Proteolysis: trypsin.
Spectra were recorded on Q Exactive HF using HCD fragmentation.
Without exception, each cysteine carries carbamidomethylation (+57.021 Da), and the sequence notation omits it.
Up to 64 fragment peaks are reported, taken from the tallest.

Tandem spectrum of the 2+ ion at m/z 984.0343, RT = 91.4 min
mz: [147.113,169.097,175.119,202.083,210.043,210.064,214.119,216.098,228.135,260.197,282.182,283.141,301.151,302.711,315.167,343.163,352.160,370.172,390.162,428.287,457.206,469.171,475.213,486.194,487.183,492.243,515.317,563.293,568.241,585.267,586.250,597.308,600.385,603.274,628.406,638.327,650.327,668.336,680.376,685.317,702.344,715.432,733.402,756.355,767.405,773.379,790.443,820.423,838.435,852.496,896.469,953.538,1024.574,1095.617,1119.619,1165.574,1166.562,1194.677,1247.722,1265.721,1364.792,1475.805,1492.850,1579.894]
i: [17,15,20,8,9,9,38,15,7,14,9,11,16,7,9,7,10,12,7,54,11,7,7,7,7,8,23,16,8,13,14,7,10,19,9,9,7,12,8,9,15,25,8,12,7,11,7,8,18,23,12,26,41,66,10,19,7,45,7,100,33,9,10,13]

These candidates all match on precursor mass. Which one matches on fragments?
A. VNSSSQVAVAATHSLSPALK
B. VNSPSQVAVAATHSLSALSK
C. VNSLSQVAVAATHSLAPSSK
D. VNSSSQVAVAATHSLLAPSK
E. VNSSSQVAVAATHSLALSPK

Answer: A

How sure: 0.99
Peak annotations:
  1265.721 y13
  1095.617 y11
  428.287 y4
  1194.677 y12
  1024.574 y10
  214.119 b2
  1364.792 y14
  953.538 y9
  715.432 y7
  852.496 y8
  515.317 y5
  603.274 b6
  147.113 y1
  301.151 b3
  216.098 internal SQ
  702.344 b7
  169.097 internal PA
  586.250 b6-NH3
  260.197 y2
  1579.894 y16
  585.267 b6-H2O
  370.172 b4-H2O
  756.355 b8-NH3
  283.141 b3-H2O
  773.379 b8
  457.206 b5-H2O
  1492.850 y15
  315.167 internal SQV
  685.317 b7-NH3
  282.182 internal PAL
  628.406 y6
  202.083 internal NS
  390.162 internal SSSQ
  475.213 b5
  228.135 internal QV
  1247.722 y13-H2O
  790.443 y16^2